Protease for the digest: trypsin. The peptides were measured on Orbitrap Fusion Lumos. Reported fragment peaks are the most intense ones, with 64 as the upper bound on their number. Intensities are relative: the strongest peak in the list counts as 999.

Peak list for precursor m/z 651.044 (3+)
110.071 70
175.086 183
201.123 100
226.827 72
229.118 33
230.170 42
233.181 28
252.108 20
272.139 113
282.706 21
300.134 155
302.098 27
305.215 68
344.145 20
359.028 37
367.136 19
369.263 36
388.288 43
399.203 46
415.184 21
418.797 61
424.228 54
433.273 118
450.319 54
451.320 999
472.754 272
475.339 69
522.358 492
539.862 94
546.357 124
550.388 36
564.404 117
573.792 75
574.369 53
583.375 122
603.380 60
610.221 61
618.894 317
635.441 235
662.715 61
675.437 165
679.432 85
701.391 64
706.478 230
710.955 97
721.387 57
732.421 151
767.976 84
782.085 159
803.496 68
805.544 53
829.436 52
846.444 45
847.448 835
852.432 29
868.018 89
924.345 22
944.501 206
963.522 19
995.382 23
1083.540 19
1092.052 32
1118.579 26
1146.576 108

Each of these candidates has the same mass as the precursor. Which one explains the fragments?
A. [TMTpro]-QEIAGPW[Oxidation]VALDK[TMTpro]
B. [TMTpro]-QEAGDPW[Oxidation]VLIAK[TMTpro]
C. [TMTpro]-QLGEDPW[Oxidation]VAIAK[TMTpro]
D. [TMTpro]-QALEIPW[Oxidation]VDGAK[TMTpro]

Option C.

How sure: good, 90%
Identified fragments: 272.139 is int PW[Oxidation]-CO; 300.134 is int PW[Oxidation]; 302.098 is int GED; 305.215 is tag ion; 399.203 is int PW[Oxidation]V; 415.184 is int LGED; 433.273 is b1; 451.320 is y1; 522.358 is y2; 546.357 is b2; 603.380 is b3; 635.441 is y3; 706.478 is y4; 732.421 is b4; 805.544 is y5; 829.436 is b5-H2O; 847.448 is b5; 944.501 is b6; 1118.579 is a7; 1146.576 is b7